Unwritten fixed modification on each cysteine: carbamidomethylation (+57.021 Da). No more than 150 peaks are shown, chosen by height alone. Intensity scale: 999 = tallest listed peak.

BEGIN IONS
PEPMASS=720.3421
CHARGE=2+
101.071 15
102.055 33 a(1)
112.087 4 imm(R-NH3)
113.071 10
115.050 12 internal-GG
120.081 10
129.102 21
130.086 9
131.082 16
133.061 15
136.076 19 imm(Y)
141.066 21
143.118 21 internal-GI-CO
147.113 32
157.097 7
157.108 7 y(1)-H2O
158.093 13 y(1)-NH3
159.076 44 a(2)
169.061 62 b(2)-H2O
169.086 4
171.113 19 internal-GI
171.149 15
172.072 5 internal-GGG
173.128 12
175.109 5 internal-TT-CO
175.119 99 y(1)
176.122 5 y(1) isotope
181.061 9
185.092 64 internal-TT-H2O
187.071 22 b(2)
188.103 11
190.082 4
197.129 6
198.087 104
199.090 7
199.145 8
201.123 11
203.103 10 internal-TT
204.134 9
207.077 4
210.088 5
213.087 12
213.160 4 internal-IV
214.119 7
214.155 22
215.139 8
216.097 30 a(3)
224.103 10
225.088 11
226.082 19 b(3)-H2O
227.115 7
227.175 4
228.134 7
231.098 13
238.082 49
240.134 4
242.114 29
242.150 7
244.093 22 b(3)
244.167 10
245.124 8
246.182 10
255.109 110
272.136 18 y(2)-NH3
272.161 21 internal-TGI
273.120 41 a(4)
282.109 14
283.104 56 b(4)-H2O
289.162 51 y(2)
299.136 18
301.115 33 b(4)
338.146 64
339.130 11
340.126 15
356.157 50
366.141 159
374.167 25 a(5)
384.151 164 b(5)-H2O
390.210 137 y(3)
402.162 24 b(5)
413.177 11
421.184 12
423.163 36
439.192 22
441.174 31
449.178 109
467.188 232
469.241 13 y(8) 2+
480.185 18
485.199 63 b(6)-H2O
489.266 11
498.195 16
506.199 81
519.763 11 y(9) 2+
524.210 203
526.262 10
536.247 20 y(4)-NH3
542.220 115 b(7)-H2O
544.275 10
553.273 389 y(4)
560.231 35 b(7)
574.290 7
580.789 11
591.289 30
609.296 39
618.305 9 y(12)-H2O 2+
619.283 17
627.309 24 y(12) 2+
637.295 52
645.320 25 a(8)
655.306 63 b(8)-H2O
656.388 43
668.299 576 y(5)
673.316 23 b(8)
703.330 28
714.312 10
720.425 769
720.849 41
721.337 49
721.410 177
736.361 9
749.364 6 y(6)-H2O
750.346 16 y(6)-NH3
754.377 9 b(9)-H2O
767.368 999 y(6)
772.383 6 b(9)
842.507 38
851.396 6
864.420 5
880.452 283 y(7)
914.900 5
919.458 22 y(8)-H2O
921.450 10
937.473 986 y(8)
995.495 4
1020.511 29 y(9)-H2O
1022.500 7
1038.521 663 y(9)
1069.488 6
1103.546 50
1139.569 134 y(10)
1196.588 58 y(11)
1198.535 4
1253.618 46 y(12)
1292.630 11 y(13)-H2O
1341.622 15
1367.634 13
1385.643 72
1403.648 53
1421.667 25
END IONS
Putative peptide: EGGGTTGIVDYTNR
Reliability: 99%
Modified residues: none; Monoisotopic mass: 1438.6688 Da; Error: +0.6 ppm; Explained intensity: 63%; Bonds covered: 12 of 13; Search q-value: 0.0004; Neutral mass: 1438.670 Da; Stretches of unproven order: E1-G2

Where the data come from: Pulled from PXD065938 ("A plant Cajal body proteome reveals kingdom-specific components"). This sample is of Nicotiana benthamiana origin. Peptides were produced with trypsin as the protease. Processing: isotope clusters collapsed and converted to charge 1; other peaks left as measured.